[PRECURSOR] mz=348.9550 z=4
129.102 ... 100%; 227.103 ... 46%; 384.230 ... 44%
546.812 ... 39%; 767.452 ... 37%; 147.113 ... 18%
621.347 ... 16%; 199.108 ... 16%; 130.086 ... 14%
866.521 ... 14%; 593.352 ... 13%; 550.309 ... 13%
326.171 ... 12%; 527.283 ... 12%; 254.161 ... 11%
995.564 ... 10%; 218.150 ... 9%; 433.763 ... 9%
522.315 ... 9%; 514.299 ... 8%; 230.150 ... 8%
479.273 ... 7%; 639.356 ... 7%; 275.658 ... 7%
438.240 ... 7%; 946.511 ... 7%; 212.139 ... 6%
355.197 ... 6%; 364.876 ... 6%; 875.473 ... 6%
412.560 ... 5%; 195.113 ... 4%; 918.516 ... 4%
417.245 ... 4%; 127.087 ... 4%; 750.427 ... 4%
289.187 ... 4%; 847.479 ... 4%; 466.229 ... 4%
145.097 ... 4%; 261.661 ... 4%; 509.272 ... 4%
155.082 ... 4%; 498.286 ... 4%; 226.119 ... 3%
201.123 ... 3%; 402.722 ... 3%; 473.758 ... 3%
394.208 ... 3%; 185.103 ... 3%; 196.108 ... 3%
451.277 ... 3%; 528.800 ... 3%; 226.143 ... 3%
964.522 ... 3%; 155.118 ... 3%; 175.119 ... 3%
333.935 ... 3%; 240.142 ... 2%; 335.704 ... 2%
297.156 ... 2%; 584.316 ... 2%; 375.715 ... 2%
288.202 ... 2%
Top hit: ATKPEVPRPQAAK (very strong, 99%)
Modifications: none
Chemical formula: C61H105N19O18
Theoretical neutral mass: 1391.7885 Da
Mass error: +1.7 ppm
Matched intensity: 80%
Protein match: Collagen alpha-3(VI) chain (COL6A3, P12111)
Organism: Homo sapiens
Order taken from the database: A1-K3
Peak annotations:
- y1-H2O, 129.10
- internal-PE, 227.10
- y7++, 384.23
- y10++, 546.81
- y7, 767.45
- y1, 147.11
- internal-PRPQAA, 621.35
- internal-PE-CO, 199.11
- y1-NH3, 130.09
- y8, 866.52
- internal-PRPQA, 550.31
- internal-PEV, 326.17
- b5, 527.28
- internal-PR, 254.16
- y9, 995.56
- y2, 218.15
- y8++, 433.76
- y5, 514.30
- internal-TK, 230.15
- internal-PRPQ, 479.27
- internal-TK-H2O, 212.14
- internal-KPE, 355.20
- y10+++, 364.88
- y4, 417.25
- y7-NH3, 750.43
- y3, 289.19
- y3++, 145.10
- b5-H2O, 509.27
- b2-H2O, 155.08
- y9++, 498.29
- internal-PQ, 226.12
- y2-NH3, 201.12
- y6++, 335.70
- internal-PQA, 297.16
- y7-NH3++, 375.72

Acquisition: Organism of origin: Homo sapiens. Experimental condition: clinical group: histologically normal; time: fetal; material: liver; extract: basic reversed-phase peptide fractionation; method: basic reversed-phase fractionation, LTQ Orbitrap Elite; fraction: 16. Fragmentation technique: HCD.